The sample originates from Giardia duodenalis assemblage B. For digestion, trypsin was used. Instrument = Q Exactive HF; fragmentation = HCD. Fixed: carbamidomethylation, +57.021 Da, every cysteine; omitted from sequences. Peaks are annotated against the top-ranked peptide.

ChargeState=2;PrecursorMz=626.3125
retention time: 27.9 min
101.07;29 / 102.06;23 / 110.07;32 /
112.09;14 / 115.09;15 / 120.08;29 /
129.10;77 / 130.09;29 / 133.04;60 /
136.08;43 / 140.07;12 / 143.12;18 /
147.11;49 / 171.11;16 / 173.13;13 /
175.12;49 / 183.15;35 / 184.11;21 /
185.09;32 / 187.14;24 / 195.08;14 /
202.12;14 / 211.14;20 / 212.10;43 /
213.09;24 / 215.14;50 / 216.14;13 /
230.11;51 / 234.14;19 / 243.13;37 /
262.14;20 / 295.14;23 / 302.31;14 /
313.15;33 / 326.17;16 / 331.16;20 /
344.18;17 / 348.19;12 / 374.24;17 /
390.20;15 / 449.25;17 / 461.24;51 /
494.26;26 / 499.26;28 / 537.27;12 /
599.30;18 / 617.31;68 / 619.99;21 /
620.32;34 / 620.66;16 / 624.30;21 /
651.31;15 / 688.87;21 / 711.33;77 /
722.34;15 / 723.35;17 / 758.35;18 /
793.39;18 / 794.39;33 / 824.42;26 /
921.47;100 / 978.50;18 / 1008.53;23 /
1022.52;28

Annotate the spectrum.
| m/z | ion |
|---|---|
| 147.11 | y1 |
| 262.14 | y2 |
| 390.20 | y3 |
| 537.27 | y4 |
| 624.30 | y5 |
| 711.33 | y6 |
| 824.42 | y7 |
| 921.47 | y8 |
| 461.24 | y8++ |
| 1022.52 | y9 |
| 230.11 | b2 |
| 331.16 | b3 |
| 129.10 | y1-H2O |
| 130.09 | y1-NH3 |
| 212.10 | b2-H2O |
| 213.09 | b2-NH3 |
| 313.15 | b3-H2O |
| 101.07 | a1 |
| 202.12 | a2 |
| 617.31 | precursor-H2O++ |
| 183.15 | PL-CO internal |
| 211.14 | PL internal |
| 120.08 | imm(F) |

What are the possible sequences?
QTTPLSSFQDK
ID confidence: secure, 99%
Could also be: nothing close
Likely interfering peptide: LETLAATAMNSK (2+, m/z 625.33): y2 234.14, b2 243.13, b3 344.18, y3 348.19, y6 651.31, y8 793.39